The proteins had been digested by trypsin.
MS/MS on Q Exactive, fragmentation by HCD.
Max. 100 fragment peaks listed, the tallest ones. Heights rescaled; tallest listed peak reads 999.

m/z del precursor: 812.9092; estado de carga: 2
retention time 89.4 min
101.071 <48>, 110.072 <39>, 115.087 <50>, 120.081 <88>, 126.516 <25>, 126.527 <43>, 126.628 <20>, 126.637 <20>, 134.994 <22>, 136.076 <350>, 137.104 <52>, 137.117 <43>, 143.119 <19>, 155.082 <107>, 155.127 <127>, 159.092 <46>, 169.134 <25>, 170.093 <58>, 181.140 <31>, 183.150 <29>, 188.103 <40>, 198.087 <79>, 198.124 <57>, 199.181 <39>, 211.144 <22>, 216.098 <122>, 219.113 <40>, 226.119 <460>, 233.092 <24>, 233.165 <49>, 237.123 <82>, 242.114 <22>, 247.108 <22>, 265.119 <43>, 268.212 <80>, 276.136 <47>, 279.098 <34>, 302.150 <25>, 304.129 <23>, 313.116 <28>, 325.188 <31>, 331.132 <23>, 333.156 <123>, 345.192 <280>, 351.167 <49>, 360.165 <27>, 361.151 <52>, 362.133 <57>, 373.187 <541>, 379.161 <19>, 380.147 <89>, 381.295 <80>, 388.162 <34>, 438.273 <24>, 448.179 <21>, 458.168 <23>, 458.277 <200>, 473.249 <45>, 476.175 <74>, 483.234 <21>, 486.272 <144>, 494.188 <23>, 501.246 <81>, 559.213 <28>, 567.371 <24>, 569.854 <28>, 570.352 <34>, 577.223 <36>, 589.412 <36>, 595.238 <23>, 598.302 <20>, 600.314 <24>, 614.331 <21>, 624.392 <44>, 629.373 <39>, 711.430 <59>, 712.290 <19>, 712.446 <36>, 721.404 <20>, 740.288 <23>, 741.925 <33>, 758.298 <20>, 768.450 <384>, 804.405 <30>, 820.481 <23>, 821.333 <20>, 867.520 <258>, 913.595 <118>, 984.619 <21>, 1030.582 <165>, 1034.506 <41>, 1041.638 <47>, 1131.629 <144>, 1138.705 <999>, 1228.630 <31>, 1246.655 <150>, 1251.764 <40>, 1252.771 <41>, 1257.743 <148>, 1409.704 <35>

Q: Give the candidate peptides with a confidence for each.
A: {"GGTYDTYVGSGWLIK(+8)": "99%"}

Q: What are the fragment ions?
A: 136.076 [imm. Y]; 137.117 [y1-H2O]; 155.127 [y1]; 159.092 [imm. W]; 188.103 [a3]; 198.087 [b3-H2O]; 216.098 [b3]; 268.212 [y2]; 351.167 [a4]; 361.151 [b4-H2O]; 362.133 [internal TYD-H2O]; 379.161 [b4]; 380.147 [internal TYD]; 381.295 [y3]; 388.162 [internal GSGW]; 476.175 [b5-H2O]; 494.188 [b5]; 567.371 [y4]; 577.223 [b6-H2O]; 595.238 [b6]; 624.392 [y5]; 711.430 [y6]; 740.288 [b7-H2O]; 758.298 [b7]; 768.450 [y7]; 867.520 [y8]; 1030.582 [y9]; 1131.629 [y10]; 1246.655 [y11]; 1409.704 [y12]